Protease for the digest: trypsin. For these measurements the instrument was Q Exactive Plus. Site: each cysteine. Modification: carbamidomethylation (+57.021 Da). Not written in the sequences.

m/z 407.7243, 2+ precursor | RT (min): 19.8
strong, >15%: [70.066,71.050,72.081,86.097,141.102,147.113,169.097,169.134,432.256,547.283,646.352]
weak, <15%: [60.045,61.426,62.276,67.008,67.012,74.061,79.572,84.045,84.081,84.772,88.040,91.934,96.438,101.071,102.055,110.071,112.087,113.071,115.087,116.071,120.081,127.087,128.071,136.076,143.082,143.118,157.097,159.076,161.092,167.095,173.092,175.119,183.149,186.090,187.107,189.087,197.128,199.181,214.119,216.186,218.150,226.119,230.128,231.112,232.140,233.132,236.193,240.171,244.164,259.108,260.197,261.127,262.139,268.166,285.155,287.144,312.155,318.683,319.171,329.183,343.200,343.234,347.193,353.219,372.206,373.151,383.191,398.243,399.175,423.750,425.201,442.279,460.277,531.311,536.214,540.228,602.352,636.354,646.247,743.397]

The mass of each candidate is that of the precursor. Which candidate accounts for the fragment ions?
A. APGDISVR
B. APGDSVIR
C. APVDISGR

C - APVDISGR. Matched b and y ions per candidate: 6 for A, 6 for B and 11 for C.

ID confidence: very strong
Peak identities: {"60.045": "immonium S", "70.066": "immonium P", "72.081": "immonium V", "86.097": "immonium L/I", "88.040": "immonium D", "112.087": "immonium R-NH3", "141.102": "a2", "169.097": "b2", "169.134": "internal PV-CO", "175.119": "y1", "197.128": "internal PV", "232.140": "y2", "240.171": "a3", "268.166": "b3", "312.155": "internal PVD", "319.171": "y3", "372.206": "y7 2+", "383.191": "b4", "432.256": "y4", "547.283": "y5", "646.352": "y6", "743.397": "y7"}